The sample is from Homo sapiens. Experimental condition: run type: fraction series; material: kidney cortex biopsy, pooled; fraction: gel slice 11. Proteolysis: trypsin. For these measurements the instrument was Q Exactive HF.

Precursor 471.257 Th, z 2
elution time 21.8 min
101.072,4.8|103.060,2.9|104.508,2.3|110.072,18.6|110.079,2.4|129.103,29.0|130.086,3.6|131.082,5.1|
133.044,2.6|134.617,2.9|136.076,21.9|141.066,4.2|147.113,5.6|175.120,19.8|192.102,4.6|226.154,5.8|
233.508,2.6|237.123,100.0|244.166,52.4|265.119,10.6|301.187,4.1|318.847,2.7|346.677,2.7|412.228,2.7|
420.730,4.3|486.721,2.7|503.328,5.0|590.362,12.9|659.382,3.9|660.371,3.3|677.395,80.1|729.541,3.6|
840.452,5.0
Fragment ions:
y1 +R: 175.120
y4 +SLK: 503.328
y5 +S: 590.362
y6 +S: 677.395
y7 +Y: 840.452
y7^2: 420.730
b2 +TY: 265.119
y6-H2O: 659.382
y6-NH3: 660.371
a2: 237.123
imm Y: 136.076
Ranked matches:
1. TYSSSLKR - 99%
Elemental formula: C40H68N12O14 | Monoisotopic mass: 940.4978 Da | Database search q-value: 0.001